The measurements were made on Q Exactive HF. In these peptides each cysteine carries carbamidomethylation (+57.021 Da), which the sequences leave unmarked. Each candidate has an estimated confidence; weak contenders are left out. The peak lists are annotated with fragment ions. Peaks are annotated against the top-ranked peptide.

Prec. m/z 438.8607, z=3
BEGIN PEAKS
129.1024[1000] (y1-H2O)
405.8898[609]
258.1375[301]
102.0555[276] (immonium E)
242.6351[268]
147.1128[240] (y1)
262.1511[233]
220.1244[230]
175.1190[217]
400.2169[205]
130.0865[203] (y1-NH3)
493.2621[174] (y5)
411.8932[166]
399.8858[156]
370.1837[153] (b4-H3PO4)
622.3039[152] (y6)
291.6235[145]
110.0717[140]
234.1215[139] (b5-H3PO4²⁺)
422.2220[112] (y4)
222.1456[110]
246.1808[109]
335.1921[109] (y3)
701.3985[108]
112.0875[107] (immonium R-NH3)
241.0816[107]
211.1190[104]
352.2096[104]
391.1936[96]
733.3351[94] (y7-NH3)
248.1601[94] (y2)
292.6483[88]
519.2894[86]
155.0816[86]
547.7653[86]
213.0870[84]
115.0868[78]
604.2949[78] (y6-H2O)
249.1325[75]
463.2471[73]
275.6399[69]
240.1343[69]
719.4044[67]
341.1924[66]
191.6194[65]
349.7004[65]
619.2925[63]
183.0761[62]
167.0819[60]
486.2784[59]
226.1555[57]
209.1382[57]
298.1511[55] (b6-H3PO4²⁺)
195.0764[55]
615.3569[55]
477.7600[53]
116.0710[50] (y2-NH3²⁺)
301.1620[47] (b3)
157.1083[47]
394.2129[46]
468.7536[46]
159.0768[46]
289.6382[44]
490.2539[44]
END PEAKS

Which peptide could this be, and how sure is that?
SGRS(+79.97)PQEASSTK, 95%

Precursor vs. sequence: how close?
Theoretical m/z 438.8610; mass error -0.8 ppm.